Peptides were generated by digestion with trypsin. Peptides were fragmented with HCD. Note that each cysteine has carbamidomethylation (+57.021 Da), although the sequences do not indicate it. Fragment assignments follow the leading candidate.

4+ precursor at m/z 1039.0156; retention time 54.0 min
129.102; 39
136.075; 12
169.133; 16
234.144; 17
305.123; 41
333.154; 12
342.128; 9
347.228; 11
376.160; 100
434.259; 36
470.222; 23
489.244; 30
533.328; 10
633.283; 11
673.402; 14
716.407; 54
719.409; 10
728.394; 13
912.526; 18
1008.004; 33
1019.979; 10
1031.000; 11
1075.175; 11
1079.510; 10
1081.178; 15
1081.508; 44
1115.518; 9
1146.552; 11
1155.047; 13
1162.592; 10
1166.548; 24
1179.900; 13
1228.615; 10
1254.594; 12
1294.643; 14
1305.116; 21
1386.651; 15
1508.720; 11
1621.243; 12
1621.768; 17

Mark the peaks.
129.10 y1-H2O+, 136.08 Imm-Y, 234.14 y2+, 305.12 b2+, 342.13 int PED, 347.23 y3+, 376.16 b3+, 434.26 y4+, 470.22 int PEDK, 489.24 b4+, 533.33 y5+, 633.28 int PEDKY, 716.41 b6+, 719.41 y6+, 912.53 b8+, 1079.51 y9+, 1081.18 y28+++, 1081.51 y28+++ isotope, 1146.55 y30+++, 1155.05 y20++, 1166.55 y10+, 1254.59 y22++, 1294.64 y11+, 1305.12 y23++, 1386.65 y24++

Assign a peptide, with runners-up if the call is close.
[+43.0058]-FNALKVPVPEDKYTAQVDAEEKEDVKSCAEWVSLSK
Confidence in the match: near certain, 99%
Could also be: n/a

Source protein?
ATP synthase peripheral stalk subunit d, mitochondrial (ATP5PD, O75947), residues 74 to 109.